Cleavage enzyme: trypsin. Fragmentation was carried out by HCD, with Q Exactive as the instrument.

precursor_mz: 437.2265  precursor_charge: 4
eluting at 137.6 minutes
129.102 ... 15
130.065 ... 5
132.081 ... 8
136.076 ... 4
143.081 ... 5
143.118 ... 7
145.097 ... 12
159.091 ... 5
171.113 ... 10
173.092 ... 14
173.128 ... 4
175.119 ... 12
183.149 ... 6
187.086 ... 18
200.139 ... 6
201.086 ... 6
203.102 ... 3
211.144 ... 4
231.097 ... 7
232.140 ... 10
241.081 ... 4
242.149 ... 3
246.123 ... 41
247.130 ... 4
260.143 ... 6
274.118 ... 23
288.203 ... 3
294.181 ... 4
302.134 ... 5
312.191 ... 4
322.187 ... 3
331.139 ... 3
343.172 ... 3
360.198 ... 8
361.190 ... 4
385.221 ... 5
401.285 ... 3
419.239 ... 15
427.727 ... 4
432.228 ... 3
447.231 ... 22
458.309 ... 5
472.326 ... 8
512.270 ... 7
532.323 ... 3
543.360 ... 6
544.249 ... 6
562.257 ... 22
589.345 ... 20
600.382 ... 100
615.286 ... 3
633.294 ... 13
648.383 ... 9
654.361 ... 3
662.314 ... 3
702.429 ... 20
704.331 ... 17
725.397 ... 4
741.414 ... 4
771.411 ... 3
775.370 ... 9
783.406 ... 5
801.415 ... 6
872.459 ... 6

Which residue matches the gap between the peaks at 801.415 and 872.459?
Peak-to-peak difference 71.044; matches alanine (A), residue mass 71.037.

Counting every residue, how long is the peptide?
17 residues.

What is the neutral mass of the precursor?
A neutral mass of 1744.877 Da follows from (m/z − 1.00728) × 4.

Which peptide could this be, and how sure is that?
MKTPLTEAVAAADSQGR
Assignment confidence: 0.99

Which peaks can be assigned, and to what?
175.119 -> y1 | 232.140 -> y2 | 242.149 -> int(AVA) | 260.143 -> b2 | 294.181 -> int(TPL-H2O) | 302.134 -> int(TEA) | 312.191 -> int(TPL) | 343.172 -> y3-NH3 | 360.198 -> y3 | 361.190 -> b3 | 427.727 -> b8-H2O^2 | 447.231 -> y4 | 512.270 -> int(PLTEA) | 544.249 -> y5-H2O | 562.257 -> y5 | 615.286 -> y6-H2O | 633.294 -> y6 | 654.361 -> b6-H2O | 704.331 -> y7 | 775.370 -> y8 | 783.406 -> b7-H2O | 801.415 -> b7 | 872.459 -> b8

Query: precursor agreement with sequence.
Computed m/z 437.2267, giving -0.5 ppm error.

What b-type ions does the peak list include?
b2, b3, b7 and b8.

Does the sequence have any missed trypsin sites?
Count: 1. Location: after K2.

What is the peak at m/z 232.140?
Peak at m/z 232.140, assigned y2: the last 2 residues (GR), charge 1+.